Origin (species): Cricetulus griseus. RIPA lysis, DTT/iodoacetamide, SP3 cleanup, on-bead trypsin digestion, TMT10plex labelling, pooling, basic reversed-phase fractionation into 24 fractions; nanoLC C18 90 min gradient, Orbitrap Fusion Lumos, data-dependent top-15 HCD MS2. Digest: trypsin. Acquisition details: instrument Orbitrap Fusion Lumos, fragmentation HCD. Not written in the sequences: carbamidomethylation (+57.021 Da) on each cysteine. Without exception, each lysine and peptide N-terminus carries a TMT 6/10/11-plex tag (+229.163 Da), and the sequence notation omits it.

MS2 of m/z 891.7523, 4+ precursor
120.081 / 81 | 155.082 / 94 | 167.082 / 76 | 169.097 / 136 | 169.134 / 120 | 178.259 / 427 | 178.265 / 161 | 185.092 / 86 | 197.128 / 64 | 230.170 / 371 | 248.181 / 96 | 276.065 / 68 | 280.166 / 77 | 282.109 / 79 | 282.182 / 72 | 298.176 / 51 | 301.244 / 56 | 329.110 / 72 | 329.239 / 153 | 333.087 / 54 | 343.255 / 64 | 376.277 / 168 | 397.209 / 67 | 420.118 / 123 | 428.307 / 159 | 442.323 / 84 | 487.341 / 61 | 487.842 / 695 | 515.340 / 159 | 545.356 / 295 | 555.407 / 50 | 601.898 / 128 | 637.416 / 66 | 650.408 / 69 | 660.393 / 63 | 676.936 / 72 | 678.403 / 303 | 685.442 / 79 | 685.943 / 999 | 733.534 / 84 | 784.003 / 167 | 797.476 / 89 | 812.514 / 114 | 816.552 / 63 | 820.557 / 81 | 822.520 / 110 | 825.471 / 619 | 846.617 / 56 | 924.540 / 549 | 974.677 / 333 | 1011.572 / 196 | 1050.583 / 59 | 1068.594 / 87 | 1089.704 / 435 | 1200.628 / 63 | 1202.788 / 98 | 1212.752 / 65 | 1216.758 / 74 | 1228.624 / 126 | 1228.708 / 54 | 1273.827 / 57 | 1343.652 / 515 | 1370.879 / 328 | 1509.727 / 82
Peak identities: 487.842 is y5++, 825.471 is b5, 924.540 is b6, 1343.652 is b10, 230.170 is tag ion, 974.677 is y5, 678.403 is b4, 1011.572 is b7, 376.277 is y1, 515.340 is b3, 428.307 is b2, 329.239 is b1, 169.097 is int(PA), 1228.624 is b9, 420.118 is int(SGCD), 169.134 is int(PV-CO), 155.082 is int(GP), 797.476 is a5, 1068.594 is b8, 185.092 is int(PS), 733.534 is y2, 1509.727 is b12-H2O, 120.081 is imm(F), 280.166 is int(PSI-H2O), 167.082 is int(PS-H2O), 282.182 is int(PAI), 676.936 is y9-NH3++, 650.408 is a4, 276.065 is int(CD), 197.128 is int(PV), 660.393 is b4-H2O, 1200.628 is a9, 487.341 is a3, 1050.583 is b8-H2O, 846.617 is y3, 301.244 is a1, 333.087 is int(GCD), 298.176 is int(PSI)
Plausible peptides: {"VVSYFVSGCDPSIMGIGPVPAINGALKK": "firm"}
Bond coverage: 14 of 27
Order not shown by the fragments: P11-N23, G24-A25